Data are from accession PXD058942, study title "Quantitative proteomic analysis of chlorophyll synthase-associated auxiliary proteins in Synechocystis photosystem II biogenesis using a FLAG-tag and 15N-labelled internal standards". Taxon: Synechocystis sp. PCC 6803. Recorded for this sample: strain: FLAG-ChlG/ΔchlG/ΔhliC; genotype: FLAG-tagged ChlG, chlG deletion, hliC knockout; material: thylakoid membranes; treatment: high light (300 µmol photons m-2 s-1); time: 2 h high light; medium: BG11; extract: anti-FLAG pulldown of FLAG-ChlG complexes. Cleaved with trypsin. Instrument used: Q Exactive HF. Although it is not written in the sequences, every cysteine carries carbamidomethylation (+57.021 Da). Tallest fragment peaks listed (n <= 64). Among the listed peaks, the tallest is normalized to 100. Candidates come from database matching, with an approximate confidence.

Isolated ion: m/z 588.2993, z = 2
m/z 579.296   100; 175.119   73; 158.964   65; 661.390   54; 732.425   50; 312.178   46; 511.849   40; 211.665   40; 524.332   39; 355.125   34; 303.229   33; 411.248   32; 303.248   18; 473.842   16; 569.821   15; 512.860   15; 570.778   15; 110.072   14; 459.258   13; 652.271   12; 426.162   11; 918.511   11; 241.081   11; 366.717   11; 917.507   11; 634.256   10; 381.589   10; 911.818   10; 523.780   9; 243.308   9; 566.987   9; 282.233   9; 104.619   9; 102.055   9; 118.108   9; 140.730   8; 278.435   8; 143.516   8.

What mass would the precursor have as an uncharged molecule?
1174.584 Da, found by subtracting 1.00728 from the m/z and multiplying the difference by 2.

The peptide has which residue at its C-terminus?
R = arginine.

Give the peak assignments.
175.119 y1; 312.178 y2; 411.248 y3; 524.332 y4; 661.390 y5; 732.425 y6; 366.717 y6²⁺; 917.507 y8; 459.258 y8²⁺; 523.780 y9²⁺; 652.271 b6; 241.081 b2-H2O; 355.125 b3-H2O; 426.162 b4-H2O; 634.256 b6-H2O; 102.055 a1; 579.296 p-H2O²⁺; 110.072 imm(H); 918.511 y8 isotope

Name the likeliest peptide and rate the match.
EENAAHIVHR 99%